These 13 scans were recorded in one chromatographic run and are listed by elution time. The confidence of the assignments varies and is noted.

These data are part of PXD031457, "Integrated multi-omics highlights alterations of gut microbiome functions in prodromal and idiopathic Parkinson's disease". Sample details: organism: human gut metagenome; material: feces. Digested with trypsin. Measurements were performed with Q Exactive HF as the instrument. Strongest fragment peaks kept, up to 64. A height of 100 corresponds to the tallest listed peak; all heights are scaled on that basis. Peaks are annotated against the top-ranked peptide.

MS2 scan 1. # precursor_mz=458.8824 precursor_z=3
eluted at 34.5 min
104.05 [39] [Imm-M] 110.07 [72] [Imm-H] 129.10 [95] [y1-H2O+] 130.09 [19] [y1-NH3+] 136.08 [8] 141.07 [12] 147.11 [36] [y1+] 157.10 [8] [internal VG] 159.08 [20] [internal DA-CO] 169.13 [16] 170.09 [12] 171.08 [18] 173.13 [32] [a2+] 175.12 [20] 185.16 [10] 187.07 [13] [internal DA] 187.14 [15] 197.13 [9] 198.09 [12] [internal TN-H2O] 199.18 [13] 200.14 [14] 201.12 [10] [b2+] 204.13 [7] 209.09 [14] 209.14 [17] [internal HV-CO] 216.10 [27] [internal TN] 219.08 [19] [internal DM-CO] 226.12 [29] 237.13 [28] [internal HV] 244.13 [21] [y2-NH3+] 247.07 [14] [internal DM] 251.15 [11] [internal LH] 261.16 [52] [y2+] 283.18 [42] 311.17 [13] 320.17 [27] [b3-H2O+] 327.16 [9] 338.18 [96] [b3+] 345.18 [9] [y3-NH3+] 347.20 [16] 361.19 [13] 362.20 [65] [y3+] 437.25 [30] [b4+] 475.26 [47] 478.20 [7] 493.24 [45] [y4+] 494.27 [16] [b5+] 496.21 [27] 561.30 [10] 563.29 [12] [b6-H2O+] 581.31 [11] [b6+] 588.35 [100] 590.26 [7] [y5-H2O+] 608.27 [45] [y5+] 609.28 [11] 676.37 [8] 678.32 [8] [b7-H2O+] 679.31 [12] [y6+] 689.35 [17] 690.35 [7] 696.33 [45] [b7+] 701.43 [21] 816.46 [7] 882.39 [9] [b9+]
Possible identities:
- SLHVGSDADMTNK, confident
Theoretical neutral mass: 1373.6245 Da
Error: +0.6 ppm
Neutral mass: 1373.625 Da

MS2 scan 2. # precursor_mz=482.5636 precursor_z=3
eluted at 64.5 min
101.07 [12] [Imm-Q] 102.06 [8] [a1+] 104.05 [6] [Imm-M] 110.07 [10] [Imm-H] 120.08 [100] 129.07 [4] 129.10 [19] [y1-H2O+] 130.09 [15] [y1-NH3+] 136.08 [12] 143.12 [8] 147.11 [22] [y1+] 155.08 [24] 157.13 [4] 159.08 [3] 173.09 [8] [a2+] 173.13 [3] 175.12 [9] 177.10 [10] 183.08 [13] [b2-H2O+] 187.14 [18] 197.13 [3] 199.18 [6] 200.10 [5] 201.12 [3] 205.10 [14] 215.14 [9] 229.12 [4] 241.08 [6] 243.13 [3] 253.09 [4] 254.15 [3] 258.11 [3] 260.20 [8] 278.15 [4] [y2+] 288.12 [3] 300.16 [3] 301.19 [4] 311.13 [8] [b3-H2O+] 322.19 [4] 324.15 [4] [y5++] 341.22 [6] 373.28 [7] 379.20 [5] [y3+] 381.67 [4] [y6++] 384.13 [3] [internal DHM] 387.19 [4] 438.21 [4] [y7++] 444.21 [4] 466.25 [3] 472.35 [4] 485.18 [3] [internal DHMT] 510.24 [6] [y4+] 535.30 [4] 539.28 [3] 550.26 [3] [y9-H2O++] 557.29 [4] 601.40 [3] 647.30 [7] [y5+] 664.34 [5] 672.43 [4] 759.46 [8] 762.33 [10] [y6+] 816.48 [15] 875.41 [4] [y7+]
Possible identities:
- EAQELIDHMTMK, confident
Theoretical neutral mass: 1444.6690 Da
Error: -0.0 ppm
Neutral mass: 1444.669 Da

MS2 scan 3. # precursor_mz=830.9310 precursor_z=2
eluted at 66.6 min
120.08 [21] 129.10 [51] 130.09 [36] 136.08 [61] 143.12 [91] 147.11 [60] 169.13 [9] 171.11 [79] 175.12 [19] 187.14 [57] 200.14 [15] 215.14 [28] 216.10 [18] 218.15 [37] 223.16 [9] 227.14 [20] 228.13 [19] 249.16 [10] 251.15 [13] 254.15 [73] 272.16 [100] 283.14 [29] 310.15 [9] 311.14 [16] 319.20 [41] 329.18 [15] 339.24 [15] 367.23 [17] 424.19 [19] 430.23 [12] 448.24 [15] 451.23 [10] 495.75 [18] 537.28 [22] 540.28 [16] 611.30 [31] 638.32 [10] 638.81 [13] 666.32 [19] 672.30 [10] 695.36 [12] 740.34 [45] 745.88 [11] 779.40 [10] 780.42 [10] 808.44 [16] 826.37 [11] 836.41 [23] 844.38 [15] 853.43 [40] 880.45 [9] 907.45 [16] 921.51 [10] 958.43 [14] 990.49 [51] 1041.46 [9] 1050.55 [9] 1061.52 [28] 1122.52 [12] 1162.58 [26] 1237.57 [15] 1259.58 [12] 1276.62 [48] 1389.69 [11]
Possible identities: no confident match
Neutral mass: 1659.847 Da

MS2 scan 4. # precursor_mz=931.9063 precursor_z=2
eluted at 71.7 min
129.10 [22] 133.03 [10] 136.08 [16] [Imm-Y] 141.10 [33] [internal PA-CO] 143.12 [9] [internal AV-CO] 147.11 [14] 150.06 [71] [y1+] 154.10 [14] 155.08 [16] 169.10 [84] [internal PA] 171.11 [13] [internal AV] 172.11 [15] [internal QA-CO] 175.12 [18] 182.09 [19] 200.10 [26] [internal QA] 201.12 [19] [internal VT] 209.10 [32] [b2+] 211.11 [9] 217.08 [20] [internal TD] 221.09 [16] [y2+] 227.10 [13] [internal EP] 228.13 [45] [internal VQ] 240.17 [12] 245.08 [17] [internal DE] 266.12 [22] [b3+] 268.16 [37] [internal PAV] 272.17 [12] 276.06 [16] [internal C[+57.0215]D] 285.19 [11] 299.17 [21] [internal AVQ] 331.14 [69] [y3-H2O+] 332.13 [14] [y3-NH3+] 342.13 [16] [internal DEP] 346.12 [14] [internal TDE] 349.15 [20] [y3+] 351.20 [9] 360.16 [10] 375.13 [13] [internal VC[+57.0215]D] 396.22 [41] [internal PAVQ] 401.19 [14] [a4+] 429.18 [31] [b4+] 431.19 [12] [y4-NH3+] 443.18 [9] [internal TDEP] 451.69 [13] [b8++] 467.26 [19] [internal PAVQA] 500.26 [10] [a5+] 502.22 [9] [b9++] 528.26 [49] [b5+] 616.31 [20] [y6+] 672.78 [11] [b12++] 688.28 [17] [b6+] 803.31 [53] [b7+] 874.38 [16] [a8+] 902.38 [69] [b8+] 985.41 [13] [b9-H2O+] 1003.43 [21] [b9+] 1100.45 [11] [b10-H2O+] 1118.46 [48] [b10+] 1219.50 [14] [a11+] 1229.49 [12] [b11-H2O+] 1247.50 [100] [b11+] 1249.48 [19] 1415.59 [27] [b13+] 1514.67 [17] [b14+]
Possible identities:
- AHGYVC[+57.0215]DVTDEPAVQAM, confident
Theoretical neutral mass: 1861.7975 Da
Error: +0.3 ppm
Neutral mass: 1861.798 Da

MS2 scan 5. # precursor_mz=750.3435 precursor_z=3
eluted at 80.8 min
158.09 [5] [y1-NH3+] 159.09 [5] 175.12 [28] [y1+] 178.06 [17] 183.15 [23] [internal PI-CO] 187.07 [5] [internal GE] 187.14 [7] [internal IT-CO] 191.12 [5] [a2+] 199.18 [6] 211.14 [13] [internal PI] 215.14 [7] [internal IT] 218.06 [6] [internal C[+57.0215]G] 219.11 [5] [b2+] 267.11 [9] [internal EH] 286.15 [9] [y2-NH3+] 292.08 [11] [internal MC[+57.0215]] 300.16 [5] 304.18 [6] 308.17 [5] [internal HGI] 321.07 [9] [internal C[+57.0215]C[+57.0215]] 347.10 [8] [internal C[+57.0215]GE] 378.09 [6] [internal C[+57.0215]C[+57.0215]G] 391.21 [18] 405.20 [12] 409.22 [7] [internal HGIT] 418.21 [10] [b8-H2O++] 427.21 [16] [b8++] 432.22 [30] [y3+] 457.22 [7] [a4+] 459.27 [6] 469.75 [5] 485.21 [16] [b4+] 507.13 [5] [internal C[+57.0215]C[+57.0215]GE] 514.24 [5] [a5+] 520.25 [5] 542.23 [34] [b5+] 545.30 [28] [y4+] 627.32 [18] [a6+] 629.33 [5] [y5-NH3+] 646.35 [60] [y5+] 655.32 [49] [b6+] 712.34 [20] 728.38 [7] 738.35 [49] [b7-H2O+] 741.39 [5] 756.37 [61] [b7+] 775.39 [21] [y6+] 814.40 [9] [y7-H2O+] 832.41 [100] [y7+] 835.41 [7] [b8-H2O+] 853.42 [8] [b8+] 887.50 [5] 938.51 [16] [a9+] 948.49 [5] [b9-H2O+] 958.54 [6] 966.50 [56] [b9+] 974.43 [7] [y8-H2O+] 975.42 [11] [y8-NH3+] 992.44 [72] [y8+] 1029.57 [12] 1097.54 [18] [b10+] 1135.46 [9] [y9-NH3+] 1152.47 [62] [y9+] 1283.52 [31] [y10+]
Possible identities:
- AFEHGITPIMC[+57.0215]C[+57.0215]GETLT[+27.9949]QR, fairly confident
Theoretical neutral mass: 2248.0075 Da
Error: +0.5 ppm
Neutral mass: 2248.009 Da

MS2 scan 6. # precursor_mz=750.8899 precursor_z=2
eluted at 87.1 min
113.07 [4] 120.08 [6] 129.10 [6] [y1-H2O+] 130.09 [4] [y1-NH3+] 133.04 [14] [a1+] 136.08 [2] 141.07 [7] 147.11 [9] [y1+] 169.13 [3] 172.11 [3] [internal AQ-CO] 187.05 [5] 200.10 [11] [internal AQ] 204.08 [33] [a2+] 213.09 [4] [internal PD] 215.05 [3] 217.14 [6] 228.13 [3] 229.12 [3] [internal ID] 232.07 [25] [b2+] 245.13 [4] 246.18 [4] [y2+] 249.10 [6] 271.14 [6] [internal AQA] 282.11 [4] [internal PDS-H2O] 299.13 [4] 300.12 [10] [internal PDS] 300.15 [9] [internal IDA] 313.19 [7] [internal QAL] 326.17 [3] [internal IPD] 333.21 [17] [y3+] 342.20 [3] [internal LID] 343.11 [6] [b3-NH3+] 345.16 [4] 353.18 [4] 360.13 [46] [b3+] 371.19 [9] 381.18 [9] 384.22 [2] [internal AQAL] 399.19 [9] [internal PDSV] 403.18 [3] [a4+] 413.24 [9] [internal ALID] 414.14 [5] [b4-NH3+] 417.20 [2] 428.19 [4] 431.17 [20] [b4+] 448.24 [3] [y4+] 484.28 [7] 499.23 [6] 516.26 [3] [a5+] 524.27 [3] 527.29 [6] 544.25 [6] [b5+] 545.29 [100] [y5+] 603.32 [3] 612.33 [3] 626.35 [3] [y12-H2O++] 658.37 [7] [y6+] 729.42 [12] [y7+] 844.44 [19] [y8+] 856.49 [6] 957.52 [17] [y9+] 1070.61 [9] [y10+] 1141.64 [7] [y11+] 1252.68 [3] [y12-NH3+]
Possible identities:
- C[+57.0215]AQALIDAIPDSVK, confident
Theoretical neutral mass: 1499.7654 Da
Error: -0.1 ppm
Neutral mass: 1499.765 Da

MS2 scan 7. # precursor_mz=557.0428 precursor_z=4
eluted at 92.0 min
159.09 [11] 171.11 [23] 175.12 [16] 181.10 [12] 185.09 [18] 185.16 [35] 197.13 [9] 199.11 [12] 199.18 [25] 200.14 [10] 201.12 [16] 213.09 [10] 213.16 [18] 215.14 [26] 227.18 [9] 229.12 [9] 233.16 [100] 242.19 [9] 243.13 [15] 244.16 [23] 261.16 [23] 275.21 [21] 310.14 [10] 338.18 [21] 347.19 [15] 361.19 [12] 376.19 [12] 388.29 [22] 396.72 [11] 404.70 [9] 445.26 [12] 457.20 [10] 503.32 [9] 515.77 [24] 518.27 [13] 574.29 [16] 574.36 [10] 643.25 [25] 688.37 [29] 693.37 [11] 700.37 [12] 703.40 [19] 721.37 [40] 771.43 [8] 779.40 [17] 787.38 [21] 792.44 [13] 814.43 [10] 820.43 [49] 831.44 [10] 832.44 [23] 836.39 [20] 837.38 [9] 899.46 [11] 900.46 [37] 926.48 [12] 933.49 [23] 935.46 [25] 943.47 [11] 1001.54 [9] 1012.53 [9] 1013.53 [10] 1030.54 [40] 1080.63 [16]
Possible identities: no peptide assigned
Neutral mass: 2224.142 Da

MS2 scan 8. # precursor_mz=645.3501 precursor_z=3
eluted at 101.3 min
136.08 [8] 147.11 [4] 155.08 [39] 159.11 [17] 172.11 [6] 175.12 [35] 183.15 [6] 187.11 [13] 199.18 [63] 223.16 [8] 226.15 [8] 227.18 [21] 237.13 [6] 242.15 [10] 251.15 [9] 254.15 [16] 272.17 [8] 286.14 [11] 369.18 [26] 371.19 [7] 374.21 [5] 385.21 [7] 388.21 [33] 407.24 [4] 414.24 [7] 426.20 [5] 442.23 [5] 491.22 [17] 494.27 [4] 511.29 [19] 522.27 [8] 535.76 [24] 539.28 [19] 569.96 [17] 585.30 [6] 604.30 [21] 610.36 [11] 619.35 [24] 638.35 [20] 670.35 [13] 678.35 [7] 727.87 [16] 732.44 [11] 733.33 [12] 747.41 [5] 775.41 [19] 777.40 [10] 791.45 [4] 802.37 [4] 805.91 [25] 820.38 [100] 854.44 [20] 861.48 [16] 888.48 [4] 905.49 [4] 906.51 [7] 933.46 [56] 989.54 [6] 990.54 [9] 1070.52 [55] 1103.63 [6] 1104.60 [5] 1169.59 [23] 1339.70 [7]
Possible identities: not identified
Neutral mass: 1933.028 Da

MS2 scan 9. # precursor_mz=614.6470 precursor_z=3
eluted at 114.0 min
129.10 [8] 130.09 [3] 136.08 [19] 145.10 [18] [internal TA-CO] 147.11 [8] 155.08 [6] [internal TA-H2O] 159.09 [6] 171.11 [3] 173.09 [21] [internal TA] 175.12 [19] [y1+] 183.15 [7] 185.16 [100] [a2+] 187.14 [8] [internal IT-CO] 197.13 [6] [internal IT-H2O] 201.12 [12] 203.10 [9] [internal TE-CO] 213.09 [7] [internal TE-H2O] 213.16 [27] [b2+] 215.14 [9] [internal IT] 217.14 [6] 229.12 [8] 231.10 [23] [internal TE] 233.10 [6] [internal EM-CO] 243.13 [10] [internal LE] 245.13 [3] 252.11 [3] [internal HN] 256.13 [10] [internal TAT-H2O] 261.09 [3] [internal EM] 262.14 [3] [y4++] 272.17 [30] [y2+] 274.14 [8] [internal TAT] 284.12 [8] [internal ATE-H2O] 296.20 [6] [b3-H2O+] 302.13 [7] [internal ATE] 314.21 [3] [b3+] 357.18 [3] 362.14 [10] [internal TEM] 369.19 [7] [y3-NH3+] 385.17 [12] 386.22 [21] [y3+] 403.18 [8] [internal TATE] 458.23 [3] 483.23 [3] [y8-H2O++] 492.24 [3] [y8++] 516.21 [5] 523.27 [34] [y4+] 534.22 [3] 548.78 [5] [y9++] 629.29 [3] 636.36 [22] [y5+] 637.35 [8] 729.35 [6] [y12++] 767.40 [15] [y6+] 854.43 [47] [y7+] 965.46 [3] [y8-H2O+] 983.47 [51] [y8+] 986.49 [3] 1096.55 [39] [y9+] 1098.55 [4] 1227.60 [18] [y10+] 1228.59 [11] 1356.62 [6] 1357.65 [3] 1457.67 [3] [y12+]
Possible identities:
- VITATEMLESMIHNPR, confident
Theoretical neutral mass: 1840.9175 Da
Error: +0.9 ppm
Neutral mass: 1840.919 Da

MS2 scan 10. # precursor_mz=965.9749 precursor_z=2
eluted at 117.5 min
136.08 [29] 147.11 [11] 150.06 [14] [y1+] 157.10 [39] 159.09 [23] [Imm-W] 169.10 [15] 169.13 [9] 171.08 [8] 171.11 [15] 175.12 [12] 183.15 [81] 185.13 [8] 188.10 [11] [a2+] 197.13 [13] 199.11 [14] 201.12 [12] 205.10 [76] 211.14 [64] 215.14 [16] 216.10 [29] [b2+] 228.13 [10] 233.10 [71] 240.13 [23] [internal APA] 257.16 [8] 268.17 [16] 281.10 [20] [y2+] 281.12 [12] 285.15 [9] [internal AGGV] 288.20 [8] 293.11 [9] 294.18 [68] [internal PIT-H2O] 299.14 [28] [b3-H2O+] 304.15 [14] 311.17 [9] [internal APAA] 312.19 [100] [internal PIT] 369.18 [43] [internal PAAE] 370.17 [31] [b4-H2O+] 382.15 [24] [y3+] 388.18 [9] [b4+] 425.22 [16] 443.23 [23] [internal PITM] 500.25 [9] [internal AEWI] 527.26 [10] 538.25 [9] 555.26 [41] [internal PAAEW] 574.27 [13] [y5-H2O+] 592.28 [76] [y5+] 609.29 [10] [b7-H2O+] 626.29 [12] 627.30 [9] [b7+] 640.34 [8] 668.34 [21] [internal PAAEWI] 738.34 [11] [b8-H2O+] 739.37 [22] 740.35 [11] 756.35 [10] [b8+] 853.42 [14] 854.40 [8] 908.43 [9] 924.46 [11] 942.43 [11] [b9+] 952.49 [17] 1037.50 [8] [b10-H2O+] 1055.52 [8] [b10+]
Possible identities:
- NTTAPAAEWIAGGVPITMM, confident
Theoretical neutral mass: 1929.9329 Da
Error: +1.2 ppm
Neutral mass: 1929.935 Da

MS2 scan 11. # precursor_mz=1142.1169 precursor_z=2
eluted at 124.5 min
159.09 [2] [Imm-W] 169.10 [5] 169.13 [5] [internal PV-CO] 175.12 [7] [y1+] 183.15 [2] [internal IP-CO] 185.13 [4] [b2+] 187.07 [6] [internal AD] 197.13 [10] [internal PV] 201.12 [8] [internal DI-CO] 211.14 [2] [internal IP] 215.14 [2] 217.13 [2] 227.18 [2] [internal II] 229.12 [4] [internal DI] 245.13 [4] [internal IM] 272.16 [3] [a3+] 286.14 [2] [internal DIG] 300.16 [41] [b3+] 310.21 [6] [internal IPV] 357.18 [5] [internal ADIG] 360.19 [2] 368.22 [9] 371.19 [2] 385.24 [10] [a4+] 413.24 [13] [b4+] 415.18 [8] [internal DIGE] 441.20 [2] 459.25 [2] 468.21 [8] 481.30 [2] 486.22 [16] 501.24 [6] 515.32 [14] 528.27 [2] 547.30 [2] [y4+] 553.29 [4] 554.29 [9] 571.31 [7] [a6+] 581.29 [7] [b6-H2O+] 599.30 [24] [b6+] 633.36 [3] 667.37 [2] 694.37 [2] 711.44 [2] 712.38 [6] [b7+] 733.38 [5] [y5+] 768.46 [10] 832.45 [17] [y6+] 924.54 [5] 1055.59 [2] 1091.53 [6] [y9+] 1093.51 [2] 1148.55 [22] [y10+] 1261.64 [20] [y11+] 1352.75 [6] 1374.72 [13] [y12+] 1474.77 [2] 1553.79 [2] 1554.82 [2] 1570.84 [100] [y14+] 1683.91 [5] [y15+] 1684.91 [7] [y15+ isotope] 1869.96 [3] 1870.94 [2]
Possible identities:
- LADIGEIPVIIGGSDVWQIMR selected as M+1, confident
Theoretical neutral mass: 2281.2140 Da
Neutral mass: 2282.219 Da (M+1 peak)

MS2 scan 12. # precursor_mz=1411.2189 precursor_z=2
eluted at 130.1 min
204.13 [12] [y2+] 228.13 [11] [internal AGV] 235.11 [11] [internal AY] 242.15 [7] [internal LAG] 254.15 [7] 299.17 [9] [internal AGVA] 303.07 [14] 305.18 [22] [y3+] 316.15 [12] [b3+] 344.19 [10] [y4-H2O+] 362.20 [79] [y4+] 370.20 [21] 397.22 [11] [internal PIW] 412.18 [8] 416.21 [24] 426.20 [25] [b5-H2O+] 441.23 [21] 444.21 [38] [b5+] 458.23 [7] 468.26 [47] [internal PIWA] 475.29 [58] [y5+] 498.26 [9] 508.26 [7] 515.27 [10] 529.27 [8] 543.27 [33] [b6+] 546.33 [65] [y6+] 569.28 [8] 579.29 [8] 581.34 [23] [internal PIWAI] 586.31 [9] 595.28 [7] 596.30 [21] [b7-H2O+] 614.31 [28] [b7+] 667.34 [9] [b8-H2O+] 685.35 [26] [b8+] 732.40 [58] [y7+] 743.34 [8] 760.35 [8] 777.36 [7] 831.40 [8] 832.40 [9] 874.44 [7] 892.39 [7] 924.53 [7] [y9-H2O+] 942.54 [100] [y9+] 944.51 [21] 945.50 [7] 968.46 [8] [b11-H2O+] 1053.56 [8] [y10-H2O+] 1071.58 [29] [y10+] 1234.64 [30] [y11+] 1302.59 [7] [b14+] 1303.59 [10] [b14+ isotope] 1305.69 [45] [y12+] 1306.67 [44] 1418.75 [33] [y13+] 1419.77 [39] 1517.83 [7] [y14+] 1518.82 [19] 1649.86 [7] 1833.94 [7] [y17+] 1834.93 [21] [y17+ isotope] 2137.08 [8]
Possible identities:
- SDLAGVAASDVANMVIAYEPIWAIGTGK selected as M+2, fairly confident
- SDLAGVAASDVAN[+0.9840]MVIAYEPIWAIGTGK selected as M+1, doubtful
Theoretical neutral mass: 2818.4211 Da
Neutral mass: 2820.423 Da (M+2 peak)

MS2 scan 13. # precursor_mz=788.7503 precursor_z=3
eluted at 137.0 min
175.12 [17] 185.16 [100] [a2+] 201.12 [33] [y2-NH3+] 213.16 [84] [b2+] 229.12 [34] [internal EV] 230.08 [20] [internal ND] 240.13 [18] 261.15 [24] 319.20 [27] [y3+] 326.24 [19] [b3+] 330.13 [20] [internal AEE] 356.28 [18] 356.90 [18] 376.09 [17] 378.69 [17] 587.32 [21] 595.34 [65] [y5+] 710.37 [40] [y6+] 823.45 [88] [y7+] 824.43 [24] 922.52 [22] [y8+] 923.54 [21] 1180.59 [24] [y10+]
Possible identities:
- VIIAMGSINDVAEEVIDYLTAK, fairly confident
Theoretical neutral mass: 2363.2294 Da
Error: -0.1 ppm
Neutral mass: 2363.229 Da